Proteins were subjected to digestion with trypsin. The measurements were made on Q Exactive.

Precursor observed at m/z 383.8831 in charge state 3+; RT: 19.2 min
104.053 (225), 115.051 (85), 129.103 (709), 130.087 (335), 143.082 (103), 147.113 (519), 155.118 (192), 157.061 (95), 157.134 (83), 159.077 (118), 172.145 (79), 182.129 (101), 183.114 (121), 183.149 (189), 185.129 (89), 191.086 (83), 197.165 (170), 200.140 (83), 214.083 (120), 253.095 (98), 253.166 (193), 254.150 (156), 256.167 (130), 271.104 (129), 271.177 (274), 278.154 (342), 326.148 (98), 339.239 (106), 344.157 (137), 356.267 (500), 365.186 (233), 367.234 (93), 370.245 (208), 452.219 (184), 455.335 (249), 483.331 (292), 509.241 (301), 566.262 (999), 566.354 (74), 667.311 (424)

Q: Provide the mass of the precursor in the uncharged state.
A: The expression (m/z − 1.00728) × 3 evaluates to 1148.627 Da.

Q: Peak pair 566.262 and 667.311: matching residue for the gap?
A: The match is threonine (T): gap 101.049, residue mass 101.048.

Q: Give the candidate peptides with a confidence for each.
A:
1. KAAIVTGGSSMK	99%

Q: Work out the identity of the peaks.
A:
147.113  y1
278.154  y2
365.186  y3
452.219  y4
509.241  y5
566.262  y6
667.311  y7
200.140  b2
271.177  b3
483.331  b5
129.103  y1-18
130.087  y1-17
182.129  b2-18
183.114  b2-17
253.166  b3-18
254.150  b3-17
367.234  b4-17
172.145  a2
455.335  a5
115.051  int(GG)
143.082  int(AA)
157.134  int(AI-28)
159.077  int(TG)
185.129  int(AI)
256.167  int(AAI)
104.053  M immonium

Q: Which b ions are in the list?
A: b2, b3 and b5.

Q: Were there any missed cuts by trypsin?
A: Missed cleavage count: 1; located after K1.